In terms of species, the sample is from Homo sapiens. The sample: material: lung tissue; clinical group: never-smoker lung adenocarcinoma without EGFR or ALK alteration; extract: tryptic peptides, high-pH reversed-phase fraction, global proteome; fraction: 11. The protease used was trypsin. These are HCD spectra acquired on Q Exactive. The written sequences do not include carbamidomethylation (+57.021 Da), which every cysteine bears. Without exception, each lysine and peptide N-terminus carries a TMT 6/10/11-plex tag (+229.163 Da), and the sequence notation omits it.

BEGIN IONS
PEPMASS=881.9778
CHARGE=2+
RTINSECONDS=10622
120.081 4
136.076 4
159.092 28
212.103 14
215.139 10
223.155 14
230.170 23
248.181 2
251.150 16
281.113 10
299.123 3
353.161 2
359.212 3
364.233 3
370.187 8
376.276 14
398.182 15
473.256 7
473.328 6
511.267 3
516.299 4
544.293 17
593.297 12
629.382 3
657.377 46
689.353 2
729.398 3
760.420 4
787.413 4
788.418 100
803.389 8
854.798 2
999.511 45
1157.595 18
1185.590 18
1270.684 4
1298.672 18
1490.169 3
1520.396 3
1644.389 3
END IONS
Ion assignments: y(2) 215.139, b(1) 359.212, b(2) 473.256, b(3) 544.293, b(4) 657.377, b(5) 788.418, b(7) 999.511, b(8) 1185.590, b(9) 1298.672, a(3) 516.299, a(4) 629.382, a(5) 760.420, a(8) 1157.595, a(9) 1270.684, PN internal 212.103, LH-CO internal 223.155, LH internal 251.150, LHL internal 364.233, PNW internal 398.182, PNWL internal 511.267, imm W 159.092, whole tag 230.170
Assignment: ENALMPNWLHLPV
ID confidence: firm
Precursor mass error: -1.6 ppm; Explained intensity: 82%; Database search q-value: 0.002; Cleavage: one end was not made by the enzyme; Stretches of unproven order: P6-N7, H10-L11, P12-V13